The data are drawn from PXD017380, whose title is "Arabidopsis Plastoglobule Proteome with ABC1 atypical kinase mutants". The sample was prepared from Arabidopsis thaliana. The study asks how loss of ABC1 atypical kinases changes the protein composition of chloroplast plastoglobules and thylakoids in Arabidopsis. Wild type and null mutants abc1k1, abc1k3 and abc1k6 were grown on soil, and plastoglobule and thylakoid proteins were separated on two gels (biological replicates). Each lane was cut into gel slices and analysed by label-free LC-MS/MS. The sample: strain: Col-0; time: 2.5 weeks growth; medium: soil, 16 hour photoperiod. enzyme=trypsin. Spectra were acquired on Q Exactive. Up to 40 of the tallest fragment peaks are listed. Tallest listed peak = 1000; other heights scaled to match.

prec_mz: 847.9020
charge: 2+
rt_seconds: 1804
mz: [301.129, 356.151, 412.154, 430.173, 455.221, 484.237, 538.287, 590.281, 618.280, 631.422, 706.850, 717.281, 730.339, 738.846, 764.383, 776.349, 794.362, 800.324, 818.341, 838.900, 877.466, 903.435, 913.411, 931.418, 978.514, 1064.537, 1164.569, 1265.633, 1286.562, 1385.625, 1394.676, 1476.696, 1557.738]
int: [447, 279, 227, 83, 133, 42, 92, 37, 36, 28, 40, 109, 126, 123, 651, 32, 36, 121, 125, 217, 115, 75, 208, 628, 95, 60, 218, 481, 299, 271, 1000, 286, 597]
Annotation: 538.287 y4, 764.383 y6 +PE, 877.466 y7 +L, 978.514 y8 +T, 1164.569 y10 +GE, 1265.633 y11 +T, 1394.676 y12 +E, 1557.738 y13 +Y, 301.129 b2 +HY, 430.173 b3 +E, 717.281 b6 +TGE, 818.341 b7 +T, 931.418 b8 +L, 1286.562 b11 +PEE, 1385.625 b12 +V, 412.154 b3-H2O, 800.324 b7-H2O, 913.411 b8-H2O, 838.900 parent-H2O^2, 618.280 int PEEVY
Best candidate: HYETGETLPEEVYK [very strong, 99%]
Modified residues: none
Chemical formula: C76H111N17O27
Calculated monoisotopic mass: 1693.7835 Da
Error: +3.5 ppm
Matched intensity: 82%
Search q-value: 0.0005
Measured neutral mass: 1693.789 Da